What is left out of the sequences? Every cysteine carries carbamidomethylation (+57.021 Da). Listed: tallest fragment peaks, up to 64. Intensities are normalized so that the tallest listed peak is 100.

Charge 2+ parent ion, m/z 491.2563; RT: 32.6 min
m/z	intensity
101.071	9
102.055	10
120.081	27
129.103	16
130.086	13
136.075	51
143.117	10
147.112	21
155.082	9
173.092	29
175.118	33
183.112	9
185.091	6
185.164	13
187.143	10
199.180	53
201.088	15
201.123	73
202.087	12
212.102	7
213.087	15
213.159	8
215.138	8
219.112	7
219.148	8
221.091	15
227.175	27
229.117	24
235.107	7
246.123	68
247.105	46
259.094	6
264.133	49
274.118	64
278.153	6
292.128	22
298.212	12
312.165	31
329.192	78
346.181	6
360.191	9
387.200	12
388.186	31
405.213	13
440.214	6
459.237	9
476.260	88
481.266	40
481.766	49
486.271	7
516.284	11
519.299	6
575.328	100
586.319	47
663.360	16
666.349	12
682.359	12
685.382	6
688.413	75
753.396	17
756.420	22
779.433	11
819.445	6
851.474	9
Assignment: DLAYLQMK 90%
Theoretical neutral mass: 980.5001 Da | Intensity explained: 16% | Cleavages seen: 5 of 7 | Observed mass: 980.498 Da
Interpreted peaks:
101.071	9	imm. Q
102.055	10	unknown
120.081	27	unknown
129.103	16	y1-H2O
130.086	13	y1-NH3
136.075	51	imm. Y
143.117	10	unknown
147.112	21	y1
155.082	9	unknown
173.092	29	unknown
175.118	33	unknown
183.112	9	unknown
185.091	6	unknown
185.164	13	unknown
187.143	10	unknown
199.180	53	unknown
201.088	15	unknown
201.123	73	a2
202.087	12	unknown
212.102	7	unknown
213.087	15	unknown
213.159	8	unknown
215.138	8	unknown
219.112	7	unknown
219.148	8	unknown
221.091	15	unknown
227.175	27	unknown
229.117	24	b2
235.107	7	unknown
246.123	68	unknown
247.105	46	unknown
259.094	6	unknown
264.133	49	unknown
274.118	64	unknown
278.153	6	y2
292.128	22	unknown
298.212	12	unknown
312.165	31	unknown
329.192	78	unknown
346.181	6	unknown
360.191	9	unknown
387.200	12	unknown
388.186	31	unknown
405.213	13	unknown
440.214	6	unknown
459.237	9	unknown
476.260	88	unknown
481.266	40	unknown
481.766	49	unknown
486.271	7	unknown
516.284	11	unknown
519.299	6	y4
575.328	100	unknown
586.319	47	unknown
663.360	16	unknown
666.349	12	unknown
682.359	12	y5
685.382	6	unknown
688.413	75	unknown
753.396	17	y6
756.420	22	unknown
779.433	11	unknown
819.445	6	unknown
851.474	9	unknown
Probably co-isolated: QYIVFPGR, 2+, precursor 490.27. Ions: y1 175.12, b2 292.13, y3 329.19, b3 405.21, y4 476.26, y5 575.33, y6 688.41, y7 851.47

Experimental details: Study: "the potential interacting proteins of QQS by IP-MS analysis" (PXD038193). The sample was obtained from Arabidopsis thaliana. Sample conditions: material: anthers; time: flower stage 12-15; genotype: QQS overexpression (35S:QQS-GFP); extract: anti-GFP immunoprecipitation. The digest was prepared with trypsin. Data were collected with HCD fragmentation on LTQ.